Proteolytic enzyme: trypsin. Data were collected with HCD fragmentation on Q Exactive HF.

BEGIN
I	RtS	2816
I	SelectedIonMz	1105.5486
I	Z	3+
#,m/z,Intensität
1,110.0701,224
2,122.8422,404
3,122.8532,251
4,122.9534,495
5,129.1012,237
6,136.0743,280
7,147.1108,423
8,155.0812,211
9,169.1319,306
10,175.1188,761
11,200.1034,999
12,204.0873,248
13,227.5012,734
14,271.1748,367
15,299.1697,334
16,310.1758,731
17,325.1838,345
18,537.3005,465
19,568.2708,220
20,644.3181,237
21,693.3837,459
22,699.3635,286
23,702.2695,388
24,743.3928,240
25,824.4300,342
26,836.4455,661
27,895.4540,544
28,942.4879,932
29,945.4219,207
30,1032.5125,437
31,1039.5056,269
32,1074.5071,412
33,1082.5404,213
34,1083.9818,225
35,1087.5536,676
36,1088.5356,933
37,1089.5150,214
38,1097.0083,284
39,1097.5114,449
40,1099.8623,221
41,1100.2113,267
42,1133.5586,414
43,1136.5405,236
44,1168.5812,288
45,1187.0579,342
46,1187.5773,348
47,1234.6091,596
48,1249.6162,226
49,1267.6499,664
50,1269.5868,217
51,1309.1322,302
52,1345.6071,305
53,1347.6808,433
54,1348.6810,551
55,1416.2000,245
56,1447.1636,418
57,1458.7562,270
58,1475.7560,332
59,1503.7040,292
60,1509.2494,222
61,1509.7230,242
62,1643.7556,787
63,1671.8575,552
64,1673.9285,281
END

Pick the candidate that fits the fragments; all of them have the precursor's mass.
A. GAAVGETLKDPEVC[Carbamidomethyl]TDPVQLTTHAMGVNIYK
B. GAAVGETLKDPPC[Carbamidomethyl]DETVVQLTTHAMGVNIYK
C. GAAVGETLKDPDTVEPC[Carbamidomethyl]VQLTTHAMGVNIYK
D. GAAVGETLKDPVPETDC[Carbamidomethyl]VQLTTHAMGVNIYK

A, sequence GAAVGETLKDPEVC[Carbamidomethyl]TDPVQLTTHAMGVNIYK. Totals of matched b and y ions: 19 for A, 15 for B, 14 for C and 14 for D.

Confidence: 99%
Matched peaks: [(200.1034, "b3"), (942.4879, "b10"), (1643.7556, "b16"), (310.1758, "y2"), (1267.6499, "b13"), (836.4455, "y15²⁺"), (1234.6091, "y11"), (1671.8575, "y15"), (1348.6810, "y12 M+1"), (895.4540, "y8"), (537.3005, "y4"), (693.3837, "y6"), (1032.5125, "y9"), (1347.6808, "y12"), (147.1108, "y1"), (1133.5586, "y10"), (702.2695, "int. PEVC[Carbamidomethyl]TD"), (271.1748, "a4"), (325.1838, "int. PVQ"), (824.4300, "y7"), (1187.0579, "y21²⁺"), (299.1697, "b4"), (1475.7560, "y13"), (1168.5812, "b12"), (699.3635, "b8"), (136.0743, "Y immonium"), (1458.7562, "y13-NH3"), (129.1012, "y1-H2O"), (1249.6162, "b13-H2O"), (110.0701, "H immonium"), (1099.8623, "precursor-NH3³⁺"), (568.2708, "b7-H2O"), (1082.5404, "b21-H2O²⁺")]